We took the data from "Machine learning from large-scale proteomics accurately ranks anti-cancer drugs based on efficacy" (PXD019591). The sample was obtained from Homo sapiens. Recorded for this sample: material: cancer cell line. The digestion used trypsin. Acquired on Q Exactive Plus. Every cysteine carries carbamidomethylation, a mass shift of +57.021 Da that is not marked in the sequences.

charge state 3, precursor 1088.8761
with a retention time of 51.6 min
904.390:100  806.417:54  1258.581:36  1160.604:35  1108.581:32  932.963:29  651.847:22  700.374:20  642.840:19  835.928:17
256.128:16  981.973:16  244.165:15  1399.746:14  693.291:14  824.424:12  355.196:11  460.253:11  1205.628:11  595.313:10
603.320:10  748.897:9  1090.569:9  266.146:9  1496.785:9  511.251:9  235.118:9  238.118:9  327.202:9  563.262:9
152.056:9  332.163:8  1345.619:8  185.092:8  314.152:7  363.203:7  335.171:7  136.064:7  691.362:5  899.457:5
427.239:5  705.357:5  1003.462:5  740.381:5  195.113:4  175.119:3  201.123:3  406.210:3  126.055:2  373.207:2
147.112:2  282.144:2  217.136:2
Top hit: LMSLLTSPHQPPPPPPASASPSAVPNGPQS(+79.97)PK (fairly confident)
Modified residues: phosphorylation on S30
Calculated mass: 3263.6050 Da
Error: +0.5 ppm
Matched intensity: 84%
Cleavages seen: 13 of 31
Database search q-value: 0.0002
Protein: Formin-binding protein 1 (FNBP1, Q96RU3)
Residues: 330-361
Order taken from the database: L1-S3, L4-Q10, P15-A19, P21-A23, P25-N26, G27-S30
Peak assignments: 904.390: y8, 806.417: y8-H3PO4, 1258.581: y12, 1160.604: y12-H3PO4, 1108.581: b10, 651.847: b12 2+, 700.374: b13 2+, 642.840: b12-H2O 2+, 835.928: y18-H3PO4 2+, 256.128: PAS internal, 981.973: y20 2+, 244.165: y2, 1399.746: b13, 693.291: y6, 355.196: PSAV internal, 460.253: PPPPA internal, 1205.628: b11, 595.313: y6-H3PO4, 603.320: b11 2+, 748.897: b14 2+, 1090.569: b10-H2O, 1496.785: b14, 511.251: PPASAS internal, 235.118: PH internal, 238.118: PAS-H2O internal, 332.163: b3, 1345.619: y13, 185.092: SP internal, 314.152: b3-H2O, 363.203: PPPA internal, 691.362: b13-H2O 2+, 427.239: b4-H2O, 1003.462: y9, 740.381: b14-NH3 2+, 195.113: PP internal, 201.123: SL internal, 147.112: y1, 217.136: a2